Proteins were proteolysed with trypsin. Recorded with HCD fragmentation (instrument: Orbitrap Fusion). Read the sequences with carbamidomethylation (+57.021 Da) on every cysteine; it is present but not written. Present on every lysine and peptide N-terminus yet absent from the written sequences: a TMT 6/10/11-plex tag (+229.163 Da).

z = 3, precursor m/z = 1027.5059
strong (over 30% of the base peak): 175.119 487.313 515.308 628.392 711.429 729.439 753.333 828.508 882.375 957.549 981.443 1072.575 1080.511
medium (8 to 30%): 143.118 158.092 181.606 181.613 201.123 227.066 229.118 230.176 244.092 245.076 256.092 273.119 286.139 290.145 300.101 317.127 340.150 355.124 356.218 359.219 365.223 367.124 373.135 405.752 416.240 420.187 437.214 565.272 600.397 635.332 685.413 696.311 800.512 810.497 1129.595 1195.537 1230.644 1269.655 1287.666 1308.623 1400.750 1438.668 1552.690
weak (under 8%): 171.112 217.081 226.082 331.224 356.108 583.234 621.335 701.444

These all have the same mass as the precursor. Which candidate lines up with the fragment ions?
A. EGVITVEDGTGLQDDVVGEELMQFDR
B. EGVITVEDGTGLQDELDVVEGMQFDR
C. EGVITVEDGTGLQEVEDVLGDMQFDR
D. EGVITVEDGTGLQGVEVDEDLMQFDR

Choice B, EGVITVEDGTGLQDELDVVEGMQFDR.

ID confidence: 0.99
Peaks accounted for: b3 515.308, b5 729.439, b4 628.392, y6 753.333, y1 175.119, b6 828.508, b5-H2O 711.429, y7 882.375, b7 957.549, b8 1072.575, y8 981.443, y9 1080.511, a3 487.313, y10 1195.537, b2 416.240, b6-H2O 810.497, b11 1287.666, int. QD 244.092, y11 1308.623, b1 359.219, int. ED-H2O 227.066, b9 1129.595, b10 1230.644, y3 437.214, int. ED 245.076, y4 565.272, int. GL-CO 143.118, int. VE 229.118, int. GMQ 317.127, b12 1400.750, y13 1552.690, int. QDE 373.135, int. VEG 286.139, y2 290.145, y5-NH3 2+ 340.150, y2-NH3 273.119, y3-NH3 420.187, b11-H2O 1269.655, y1-NH3 158.092, a6 800.512, int. QDE-H2O 355.124, int. TV 201.123, y5 696.311, a1 331.224, int. GL 171.112, a5 701.444, int. ED-CO 217.081